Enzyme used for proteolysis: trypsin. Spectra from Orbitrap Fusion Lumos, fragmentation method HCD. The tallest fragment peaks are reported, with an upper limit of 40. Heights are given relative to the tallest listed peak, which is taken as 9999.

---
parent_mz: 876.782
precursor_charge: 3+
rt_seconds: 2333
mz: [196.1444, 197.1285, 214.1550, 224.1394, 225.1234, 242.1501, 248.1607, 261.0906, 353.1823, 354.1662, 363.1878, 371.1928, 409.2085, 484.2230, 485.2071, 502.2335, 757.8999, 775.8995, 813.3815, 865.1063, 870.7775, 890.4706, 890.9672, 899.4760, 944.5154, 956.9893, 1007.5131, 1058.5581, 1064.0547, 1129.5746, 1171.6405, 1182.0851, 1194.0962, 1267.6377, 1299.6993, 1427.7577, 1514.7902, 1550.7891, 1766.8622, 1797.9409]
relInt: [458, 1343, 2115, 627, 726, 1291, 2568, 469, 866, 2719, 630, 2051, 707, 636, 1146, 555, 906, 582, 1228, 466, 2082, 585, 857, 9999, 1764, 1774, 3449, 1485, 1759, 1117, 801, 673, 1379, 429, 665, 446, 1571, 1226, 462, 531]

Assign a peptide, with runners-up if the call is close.
QLEMLTDPSVSQQINPRNTIDTK
Confidence: 99%
Runners-up: none in contention

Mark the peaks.
ion	m/z
y16^2+	899.4760
y18^2+	1007.5131
b3-17	354.1662
y2	248.1607
a2	214.1550
parent-18^3+	870.7775
b3	371.1928
y17^2+	956.9893
y8	944.5154
y19^2+	1064.0547
y13	1514.7902
y9	1058.5581
y21^2+	1194.0962
b2	242.1501
b7-18	813.3815
b4-17	485.2071
y20^2+	1129.5746
y13^2+	757.8999
b3-18	353.1823
y16-17^2+	890.9672
y10	1171.6405
b2-17	225.1234
b21-18^2+	1182.0851
y11	1299.6993
b4-18	484.2230
y3	363.1878
b2-18	224.1394
y16-18^2+	890.4706
b4	502.2335
y16	1797.9409
internal-EM	261.0906
y12	1427.7577